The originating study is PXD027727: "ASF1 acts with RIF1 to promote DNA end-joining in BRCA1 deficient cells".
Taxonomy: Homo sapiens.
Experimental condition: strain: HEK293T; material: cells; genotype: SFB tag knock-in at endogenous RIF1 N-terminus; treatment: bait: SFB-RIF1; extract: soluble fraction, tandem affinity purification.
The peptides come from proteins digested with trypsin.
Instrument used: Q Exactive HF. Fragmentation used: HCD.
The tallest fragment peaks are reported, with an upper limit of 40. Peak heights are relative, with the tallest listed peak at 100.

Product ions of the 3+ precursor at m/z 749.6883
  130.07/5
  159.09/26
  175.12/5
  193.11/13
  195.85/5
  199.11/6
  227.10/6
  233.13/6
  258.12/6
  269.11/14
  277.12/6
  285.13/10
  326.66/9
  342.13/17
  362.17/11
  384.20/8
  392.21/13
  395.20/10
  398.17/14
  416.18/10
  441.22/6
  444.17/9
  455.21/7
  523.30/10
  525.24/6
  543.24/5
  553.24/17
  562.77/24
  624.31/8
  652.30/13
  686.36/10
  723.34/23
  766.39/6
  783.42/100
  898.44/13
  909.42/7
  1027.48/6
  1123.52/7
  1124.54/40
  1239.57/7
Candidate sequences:
* HMFHVAWVDPEDPYKGYR 99%
Mods: none; Chemical formula: C105H143N27O27S; Calculated monoisotopic mass: 2246.0367 Da; Precursor error: +2.8 ppm; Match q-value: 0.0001; From protein: Acetyl-CoA carboxylase 1 (ACACA, Q13085); Residues: 1732-1749; Protein's organism: Homo sapiens
Interpreted peaks: 159.09 imm. W; 175.12 y1; 199.11 internal-PE-CO; 227.10 internal-PE; 258.12 internal-AW; 269.11 b2; 277.12 b4++; 285.13 internal-FH; 326.66 b5++; 342.13 internal-DPE; 362.17 b6++; 384.20 internal-FHV; 392.21 y6++; 395.20 y3; 398.17 b3-H2O; 416.18 b3; 441.22 y7-NH3++; 455.21 b7++; 523.30 y4; 525.24 a4; 553.24 b4; 562.77 y9++; 624.31 a5; 652.30 b5; 686.36 y5; 723.34 b6; 766.39 y6-NH3; 783.42 y6; 898.44 y7; 909.42 b7; 1027.48 y8; 1123.52 b9; 1124.54 y9; 1239.57 y10